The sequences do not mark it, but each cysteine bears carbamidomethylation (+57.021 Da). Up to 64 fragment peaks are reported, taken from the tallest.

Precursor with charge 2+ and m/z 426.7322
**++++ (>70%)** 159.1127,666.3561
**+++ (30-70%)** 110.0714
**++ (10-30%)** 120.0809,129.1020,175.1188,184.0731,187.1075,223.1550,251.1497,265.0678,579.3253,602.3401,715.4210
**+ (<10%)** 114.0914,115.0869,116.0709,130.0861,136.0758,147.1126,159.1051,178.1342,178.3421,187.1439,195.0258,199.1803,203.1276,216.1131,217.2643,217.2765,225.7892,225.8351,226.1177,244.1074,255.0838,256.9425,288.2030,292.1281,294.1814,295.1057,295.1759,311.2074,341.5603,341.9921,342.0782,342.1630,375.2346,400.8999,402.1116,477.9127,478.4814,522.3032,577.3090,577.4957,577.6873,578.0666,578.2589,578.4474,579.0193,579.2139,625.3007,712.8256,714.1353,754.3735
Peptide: SVSGFSLR
Reliability: firm, 99%
Other candidates: none
Modifications: none; Elemental formula: C37H61N11O12; Calculated monoisotopic mass: 851.4501 Da; Precursor mass error: -0.3 ppm; Intensity explained: 42%; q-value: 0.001; From protein: Nicotinate-nucleotide pyrophosphorylase [carboxylating] (A0A0F7SI00); Location: 200-207; Species: Phaffia rhodozyma
Annotation: 120.0809 imm. F | 159.1127 a2 | 175.1188 y1 | 187.1075 b2 | 288.2030 y2 | 292.1281 internal SGF | 375.2346 y3 | 522.3032 y4 | 579.3253 y5 | 666.3561 y6

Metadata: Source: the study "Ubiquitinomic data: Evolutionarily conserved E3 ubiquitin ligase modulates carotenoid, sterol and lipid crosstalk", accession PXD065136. The sample under study is from Phaffia rhodozyma. The sample: strain: CBS 6938; material: cells; time: 12 h culture; extract: K-ε-GG ubiquitin remnant peptide enrichment. Proteins were digested with trypsin. Acquisition: HCD on Q Exactive HF-X.